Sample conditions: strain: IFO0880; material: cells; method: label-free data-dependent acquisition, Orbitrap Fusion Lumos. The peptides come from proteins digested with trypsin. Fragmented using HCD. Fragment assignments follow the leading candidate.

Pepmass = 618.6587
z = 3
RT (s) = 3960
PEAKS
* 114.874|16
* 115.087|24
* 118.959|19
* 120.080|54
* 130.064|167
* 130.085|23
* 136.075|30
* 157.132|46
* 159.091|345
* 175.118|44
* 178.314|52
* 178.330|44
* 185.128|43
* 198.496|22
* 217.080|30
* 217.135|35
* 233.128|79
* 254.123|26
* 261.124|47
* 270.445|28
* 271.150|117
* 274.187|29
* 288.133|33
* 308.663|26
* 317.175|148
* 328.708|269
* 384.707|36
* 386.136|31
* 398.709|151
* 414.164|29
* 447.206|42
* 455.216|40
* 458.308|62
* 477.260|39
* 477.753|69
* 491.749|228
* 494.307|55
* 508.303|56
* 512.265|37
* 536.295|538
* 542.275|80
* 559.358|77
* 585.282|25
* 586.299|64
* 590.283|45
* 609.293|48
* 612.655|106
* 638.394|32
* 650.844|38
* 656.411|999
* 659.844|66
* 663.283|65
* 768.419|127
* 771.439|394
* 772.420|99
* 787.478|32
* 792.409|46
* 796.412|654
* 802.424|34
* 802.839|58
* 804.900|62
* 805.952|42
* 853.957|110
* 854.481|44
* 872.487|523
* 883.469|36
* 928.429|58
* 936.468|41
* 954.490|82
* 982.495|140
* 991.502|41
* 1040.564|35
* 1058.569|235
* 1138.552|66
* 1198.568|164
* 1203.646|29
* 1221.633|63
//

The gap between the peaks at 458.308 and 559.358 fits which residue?
The peaks are 101.050 apart, matching threonine (T) with residue mass 101.048.

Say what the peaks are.
175.12: y(1) +R, 274.19: y(2) +V, 458.31: y(4) +AL, 559.36: y(5) +T, 656.41: y(6) +P, 328.71: y(6)²⁺, 771.44: y(7) +D, 872.49: y(8) +T, 1058.57: y(9) +W, 1221.63: y(10) +Y, 659.84: y(11)²⁺ +P, 792.41: y(14)²⁺ +PPA, 271.15: b(2) +NR, 233.13: b(4)²⁺ +PP, 536.30: b(5) +A, 317.18: b(6)²⁺ +P, 796.41: b(7) +Y, 398.71: b(7)²⁺, 982.50: b(8) +W, 491.75: b(8)²⁺, 542.28: b(9)²⁺ +T, 1198.57: b(10) +D, 638.39: y(6)-H2O, 854.48: y(8)-H2O, 1040.56: y(9)-H2O, 650.84: y(11)-H2O²⁺, 254.12: b(2)-NH3, 308.66: b(6)-NH3²⁺, 508.30: a(5), 768.42: a(7), 954.49: a(8), 612.66: parent-H2O³⁺, 157.13: int AL-CO, 185.13: int AL, 261.12: int PY, 288.13: int WT, 447.21: int PYW, 663.28: int PYWTD, 136.08: immonium Y, 159.09: immonium W

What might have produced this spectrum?
NRPPAPYWTDPTALVR (near certain)